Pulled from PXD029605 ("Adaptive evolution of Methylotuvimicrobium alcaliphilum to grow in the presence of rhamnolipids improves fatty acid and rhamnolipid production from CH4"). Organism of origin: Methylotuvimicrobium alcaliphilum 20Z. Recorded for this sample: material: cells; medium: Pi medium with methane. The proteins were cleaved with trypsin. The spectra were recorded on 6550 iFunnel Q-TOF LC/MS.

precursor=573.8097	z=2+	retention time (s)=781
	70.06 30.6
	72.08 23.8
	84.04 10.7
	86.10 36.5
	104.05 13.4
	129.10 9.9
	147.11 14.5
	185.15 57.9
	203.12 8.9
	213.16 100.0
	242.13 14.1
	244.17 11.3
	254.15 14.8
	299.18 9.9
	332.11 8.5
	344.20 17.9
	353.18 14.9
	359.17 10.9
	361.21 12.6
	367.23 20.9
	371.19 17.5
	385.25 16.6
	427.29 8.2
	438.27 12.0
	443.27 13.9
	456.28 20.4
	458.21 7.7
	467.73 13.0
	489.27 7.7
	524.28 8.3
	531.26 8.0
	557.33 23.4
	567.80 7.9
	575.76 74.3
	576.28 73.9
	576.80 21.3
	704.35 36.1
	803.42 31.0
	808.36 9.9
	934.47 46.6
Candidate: VLMVQSGDAVK (prob. 99%)
Modifications: none; Monoisotopic mass: 1145.6114 Da; Precursor error: -5.7 ppm; Matched intensity: 43%; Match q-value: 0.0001; From protein: Large ribosomal subunit protein bL21 (rplU, G4SWM1); Protein positions: 43-53; Order not fixed by the main ion series: Q5-S6, G7-V10
Labelled peaks: 213.16 -> b2, 934.47 -> y9, 86.10 -> imm. L/I, 704.35 -> y7, 803.42 -> y8, 72.08 -> imm. V, 344.20 -> b3, 147.11 -> y1, 443.27 -> b4, 104.05 -> imm. M, 467.73 -> y9^2, 359.17 -> internal MVQ, 129.10 -> y1-H2O, 524.28 -> y10^2, 489.27 -> y5